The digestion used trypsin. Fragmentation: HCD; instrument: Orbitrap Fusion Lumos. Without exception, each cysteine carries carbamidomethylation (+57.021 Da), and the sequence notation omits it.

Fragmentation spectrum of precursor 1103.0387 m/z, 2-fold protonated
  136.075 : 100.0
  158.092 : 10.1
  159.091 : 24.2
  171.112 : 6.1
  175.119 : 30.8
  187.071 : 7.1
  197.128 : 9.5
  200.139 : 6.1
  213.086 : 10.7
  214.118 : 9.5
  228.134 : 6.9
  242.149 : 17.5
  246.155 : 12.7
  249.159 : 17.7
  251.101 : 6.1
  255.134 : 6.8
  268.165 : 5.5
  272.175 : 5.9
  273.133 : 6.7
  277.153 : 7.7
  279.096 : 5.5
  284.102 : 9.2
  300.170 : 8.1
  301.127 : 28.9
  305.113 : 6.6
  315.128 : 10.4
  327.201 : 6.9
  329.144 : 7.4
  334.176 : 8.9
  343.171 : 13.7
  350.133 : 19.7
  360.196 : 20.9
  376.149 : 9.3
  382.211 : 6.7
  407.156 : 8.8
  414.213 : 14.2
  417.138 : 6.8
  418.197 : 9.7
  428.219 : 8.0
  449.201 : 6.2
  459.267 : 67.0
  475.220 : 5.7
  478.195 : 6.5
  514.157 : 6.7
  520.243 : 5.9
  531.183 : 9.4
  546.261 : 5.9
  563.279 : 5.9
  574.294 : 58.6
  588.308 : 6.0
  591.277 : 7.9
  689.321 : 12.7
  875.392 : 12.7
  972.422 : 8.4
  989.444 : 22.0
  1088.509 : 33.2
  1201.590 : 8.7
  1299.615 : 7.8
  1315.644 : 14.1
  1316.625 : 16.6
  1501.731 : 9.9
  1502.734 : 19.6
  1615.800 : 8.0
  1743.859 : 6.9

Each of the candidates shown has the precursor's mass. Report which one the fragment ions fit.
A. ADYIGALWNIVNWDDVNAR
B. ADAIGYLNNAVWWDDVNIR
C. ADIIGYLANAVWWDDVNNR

Chosen: A (ADYIGALWNIVNWDDVNAR). Matched fragment ions of the b and y series: 16 for A, 5 for B and 2 for C.

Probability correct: 0.99
Ions assigned:
m/z 136.075: imm. Y
m/z 158.092: y1-NH3
m/z 159.091: imm. W
m/z 171.112: internal IG
m/z 175.119: y1
m/z 187.071: b2
m/z 200.139: internal NI-CO
m/z 214.118: internal VN
m/z 228.134: internal NI
m/z 242.149: internal IGA
m/z 246.155: y2
m/z 249.159: internal YI-CO
m/z 251.101: internal DY-CO
m/z 272.175: internal LW-CO
m/z 273.133: internal WN-CO
m/z 277.153: internal YI
m/z 279.096: internal DY
m/z 300.170: internal LW
m/z 301.127: internal WN
m/z 327.201: internal NIV
m/z 329.144: internal DVN
m/z 334.176: internal YIG
m/z 343.171: y3-NH3
m/z 350.133: b3
m/z 360.196: y3
m/z 414.213: internal LWN
m/z 417.138: internal WDD
m/z 449.201: internal DYIG
m/z 459.267: y4
m/z 520.243: b5
m/z 531.183: internal NWDD
m/z 563.279: a6
m/z 574.294: y5
m/z 591.277: b6
m/z 689.321: y6
m/z 875.392: y7
m/z 972.422: y8-NH3
m/z 989.444: y8
m/z 1088.509: y9
m/z 1201.590: y10
m/z 1315.644: y11
m/z 1501.731: y12